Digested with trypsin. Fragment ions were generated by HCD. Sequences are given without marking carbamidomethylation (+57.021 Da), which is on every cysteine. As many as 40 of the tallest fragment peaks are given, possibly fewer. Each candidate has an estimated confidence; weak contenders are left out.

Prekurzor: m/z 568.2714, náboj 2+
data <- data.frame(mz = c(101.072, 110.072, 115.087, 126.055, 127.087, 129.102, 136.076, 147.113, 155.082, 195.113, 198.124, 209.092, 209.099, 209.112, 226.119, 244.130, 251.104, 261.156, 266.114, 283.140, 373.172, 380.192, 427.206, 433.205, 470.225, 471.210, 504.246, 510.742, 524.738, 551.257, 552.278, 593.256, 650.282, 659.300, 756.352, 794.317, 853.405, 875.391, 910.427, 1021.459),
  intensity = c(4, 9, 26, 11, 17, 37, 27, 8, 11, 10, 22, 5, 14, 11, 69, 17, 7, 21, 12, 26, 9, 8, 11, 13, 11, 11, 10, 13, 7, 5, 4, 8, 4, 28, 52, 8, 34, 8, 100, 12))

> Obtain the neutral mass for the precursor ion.
By the relation M = (m/z − 1.00728) × 2, M is 1134.528 Da.

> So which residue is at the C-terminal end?
K = lysine.

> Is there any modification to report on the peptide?
Yes, the peptide is modified: deamidation on Q7.

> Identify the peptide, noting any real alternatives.
1. PQGPPPQ(deam)GDNK (near certain, 99%)

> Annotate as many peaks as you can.
147.113 y1; 261.156 y2; 433.205 y4; 659.300 y6; 756.352 y7; 853.405 y8; 427.206 y8++; 910.427 y9; 226.119 b2; 283.140 b3; 380.192 b4; 875.391 b9; 129.102 y1-H2O; 244.130 y2-NH3; 1021.459 y10-NH3; 510.742 y10-H2O++; 209.092 b2-NH3; 266.114 b3-NH3; 198.124 a2; 127.087 internal GP-CO; 155.082 internal GP; 195.113 internal PP; 593.256 internal PPPQ(deam)GD; 101.072 imm Q

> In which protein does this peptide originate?
Basic salivary proline-rich protein 2 (PRB2, P02812), residues 159 to 169.

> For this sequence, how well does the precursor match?
The theoretical value, m/z 568.2726, yields a relative error of -2.0 ppm.